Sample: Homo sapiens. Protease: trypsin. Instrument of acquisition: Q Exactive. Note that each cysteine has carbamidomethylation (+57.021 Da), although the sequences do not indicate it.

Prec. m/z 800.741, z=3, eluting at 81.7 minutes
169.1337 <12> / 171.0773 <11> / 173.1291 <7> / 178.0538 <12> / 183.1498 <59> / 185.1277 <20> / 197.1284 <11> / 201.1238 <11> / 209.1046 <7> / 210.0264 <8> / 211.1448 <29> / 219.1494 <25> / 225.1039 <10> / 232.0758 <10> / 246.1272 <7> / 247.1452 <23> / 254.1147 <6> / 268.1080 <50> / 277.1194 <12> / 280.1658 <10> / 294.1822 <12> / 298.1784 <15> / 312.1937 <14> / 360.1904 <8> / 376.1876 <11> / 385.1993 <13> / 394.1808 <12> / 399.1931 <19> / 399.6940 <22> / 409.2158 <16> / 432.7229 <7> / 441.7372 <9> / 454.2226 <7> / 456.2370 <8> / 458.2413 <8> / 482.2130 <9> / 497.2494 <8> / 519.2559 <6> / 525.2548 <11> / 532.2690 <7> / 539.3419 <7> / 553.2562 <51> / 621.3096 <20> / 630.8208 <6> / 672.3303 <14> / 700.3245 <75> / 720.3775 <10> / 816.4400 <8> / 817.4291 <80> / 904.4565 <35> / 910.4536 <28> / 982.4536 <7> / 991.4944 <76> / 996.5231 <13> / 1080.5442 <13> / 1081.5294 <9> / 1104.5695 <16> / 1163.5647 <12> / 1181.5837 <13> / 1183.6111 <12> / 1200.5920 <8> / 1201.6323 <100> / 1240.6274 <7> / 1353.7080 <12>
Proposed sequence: ACLHAFPLTSTPLSSPVYCLR(+10.01)
Match probability: 99%
Also possible: n/a
Modified residues: a heavy SILAC label on R21
Matched intensity: 70%
Source protein: F-box/WD repeat-containing protein 4 (FBXW4, P57775)
Protein positions: 370-390
Species: Homo sapiens
Observed mass: 2399.201 Da
Stretches of unproven order: A1-C2, L3-H4, T9-T11, C19-L20
Peak identities: 169.13 int(PV-CO), 173.13 int(LS-CO), 183.15 int(PL-CO), 185.13 y1, 197.13 int(PV), 201.12 int(LS), 209.10 int(HA), 211.14 int(PL), 232.08 b2, 280.17 int(PLS-H2O), 294.18 int(PLT-H2O), 298.18 int(PLS), 312.19 int(PLT), 360.19 int(PVY), 399.19 b7^2, 409.22 y6^2, 454.22 a4, 458.24 y3, 482.21 b4, 497.25 b9-H2O^2, 553.26 b5, 621.31 y4, 672.33 a6, 700.32 b6, 720.38 y5, 817.43 y6, 904.46 y7, 910.45 b8, 991.49 y8, 1080.54 b10-H2O, 1104.57 y9, 1181.58 b11-H2O, 1183.61 y10-H2O, 1201.63 y10